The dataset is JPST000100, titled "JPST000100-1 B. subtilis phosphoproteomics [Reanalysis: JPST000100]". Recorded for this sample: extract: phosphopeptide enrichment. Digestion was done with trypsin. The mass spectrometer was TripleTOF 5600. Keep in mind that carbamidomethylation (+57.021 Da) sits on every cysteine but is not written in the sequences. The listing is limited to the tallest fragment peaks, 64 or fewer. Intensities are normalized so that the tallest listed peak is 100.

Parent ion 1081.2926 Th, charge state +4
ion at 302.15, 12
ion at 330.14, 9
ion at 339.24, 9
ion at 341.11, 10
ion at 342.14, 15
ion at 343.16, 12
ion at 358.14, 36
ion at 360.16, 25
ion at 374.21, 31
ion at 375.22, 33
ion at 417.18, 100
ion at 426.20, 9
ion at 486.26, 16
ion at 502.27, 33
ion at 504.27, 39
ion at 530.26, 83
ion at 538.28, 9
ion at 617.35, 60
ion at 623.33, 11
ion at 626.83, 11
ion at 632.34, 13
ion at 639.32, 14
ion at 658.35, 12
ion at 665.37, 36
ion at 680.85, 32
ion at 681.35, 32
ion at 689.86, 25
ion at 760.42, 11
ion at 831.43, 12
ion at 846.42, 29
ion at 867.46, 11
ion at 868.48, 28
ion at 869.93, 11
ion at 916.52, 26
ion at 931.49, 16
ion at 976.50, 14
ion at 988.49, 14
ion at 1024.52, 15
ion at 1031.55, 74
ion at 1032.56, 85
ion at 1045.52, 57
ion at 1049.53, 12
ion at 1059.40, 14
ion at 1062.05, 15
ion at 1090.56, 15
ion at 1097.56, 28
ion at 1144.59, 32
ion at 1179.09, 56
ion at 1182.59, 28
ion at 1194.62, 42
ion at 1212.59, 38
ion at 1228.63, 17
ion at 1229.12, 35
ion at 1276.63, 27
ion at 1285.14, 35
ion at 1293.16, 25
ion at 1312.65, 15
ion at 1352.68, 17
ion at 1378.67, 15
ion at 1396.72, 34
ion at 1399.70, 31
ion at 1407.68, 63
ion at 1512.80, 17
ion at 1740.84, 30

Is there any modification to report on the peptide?
No, none to report.

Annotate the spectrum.
375.22 = y3 +IDK, 504.27 = y4 +E, 617.35 = y5 +I, 846.42 = y7 +ND, 1045.52 = y9 +AQ, 1144.59 = y10 +V, 1097.56 = y19^2, 1179.09 = y20^2 +Y, 1228.63 = y21^2 +V, 360.16 = b3 +DPF, 417.18 = b4 +G, 530.26 = b5 +I, 658.35 = b6 +K, 868.48 = b8 +PL, 1031.55 = b9 +Y, 1194.62 = b10 +Y, 1396.72 = b12 +TT, 869.93 = b15^2 +IND, 486.26 = y4-18, 342.14 = b3-18, 639.32 = b11-18^2, 689.86 = b12-18^2, 502.27 = a5, 302.15 = internal PFG, 339.24 = internal IKP, 343.16 = internal IND, 358.14 = internal NDQ, 374.21 = internal PLY, 1032.56 = b9 M+1, 1229.12 = y21^2 M+1

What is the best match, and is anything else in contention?
DPFGIKPLYYTTINDQVYFASERKSLMVAQNDIEIDK [90%]

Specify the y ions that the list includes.
y3, y4, y5, y7, y9, y10, y19, y20 and y21.

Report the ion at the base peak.
The peak at m/z 417.18 is assigned to b4, which represents the first 4 residues (DPFG), charge 1+.